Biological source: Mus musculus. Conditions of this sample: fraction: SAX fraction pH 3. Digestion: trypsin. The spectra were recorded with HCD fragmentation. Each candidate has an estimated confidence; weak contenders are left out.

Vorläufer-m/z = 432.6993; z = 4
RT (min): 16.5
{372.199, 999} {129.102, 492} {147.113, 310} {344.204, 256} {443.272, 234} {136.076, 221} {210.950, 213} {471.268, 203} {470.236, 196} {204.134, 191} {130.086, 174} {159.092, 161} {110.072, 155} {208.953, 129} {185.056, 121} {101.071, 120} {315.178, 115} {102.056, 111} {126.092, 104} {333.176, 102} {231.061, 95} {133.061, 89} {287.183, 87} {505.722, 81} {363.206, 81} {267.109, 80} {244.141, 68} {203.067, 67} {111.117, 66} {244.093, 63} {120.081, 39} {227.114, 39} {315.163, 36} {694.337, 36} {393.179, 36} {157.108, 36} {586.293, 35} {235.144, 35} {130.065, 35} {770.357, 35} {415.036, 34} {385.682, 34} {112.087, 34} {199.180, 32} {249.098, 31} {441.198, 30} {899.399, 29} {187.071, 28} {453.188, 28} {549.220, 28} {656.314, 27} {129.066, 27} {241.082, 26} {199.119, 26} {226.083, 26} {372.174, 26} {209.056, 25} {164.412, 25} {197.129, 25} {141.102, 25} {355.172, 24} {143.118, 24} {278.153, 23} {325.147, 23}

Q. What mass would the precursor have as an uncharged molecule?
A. 1726.768 Da, where the mass equals 4 times (m/z − 1.00728).

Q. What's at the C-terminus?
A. The residue is lysine (K).

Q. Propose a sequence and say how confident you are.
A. RSAGVDDQENWHEGK, firm

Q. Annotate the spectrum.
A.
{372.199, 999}[b4] {129.102, 492}[y1-H2O] {147.113, 310}[y1] {344.204, 256}[a4] {443.272, 234}[a5] {136.076, 221}[?] {210.950, 213}[?] {471.268, 203}[b5] {470.236, 196}[y4] {204.134, 191}[y2] {130.086, 174}[y1-NH3] {159.092, 161}[Imm-W] {110.072, 155}[Imm-H] {208.953, 129}[?] {185.056, 121}[?] {101.071, 120}[Imm-Q] {315.178, 115}[b3] {102.056, 111}[Imm-E] {126.092, 104}[?] {333.176, 102}[y3] {231.061, 95}[int(DD)] {133.061, 89}[?] {287.183, 87}[a3] {505.722, 81}[y8-NH3^2] {363.206, 81}[?] {267.109, 80}[int(HE)] {244.141, 68}[b2] {203.067, 67}[int(DD-CO)] {111.117, 66}[?] {244.093, 63}[int(DQ)] {120.081, 39}[?] {227.114, 39}[b2-NH3] {315.163, 36}[y3-H2O] {694.337, 36}[?] {393.179, 36}[?] {157.108, 36}[?] {586.293, 35}[b6] {235.144, 35}[?] {130.065, 35}[?] {770.357, 35}[y6] {415.036, 34}[?] {385.682, 34}[y6^2] {112.087, 34}[Imm-R-NH3] {199.180, 32}[?] {249.098, 31}[int(HE-H2O)] {441.198, 30}[y7-H2O^2] {899.399, 29}[y7] {187.071, 28}[int(EG)] {453.188, 28}[int(WHE)] {549.220, 28}[?] {656.314, 27}[y5] {129.066, 27}[int(AG)] {241.082, 26}[?] {199.119, 26}[?] {226.083, 26}[?] {372.174, 26}[?] {209.056, 25}[?] {164.412, 25}[?] {197.129, 25}[?] {141.102, 25}[?] {355.172, 24}[b4-NH3] {143.118, 24}[?] {278.153, 23}[?] {325.147, 23}[?]

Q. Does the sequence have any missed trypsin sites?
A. Cleavage was missed after R1, for a total of 1.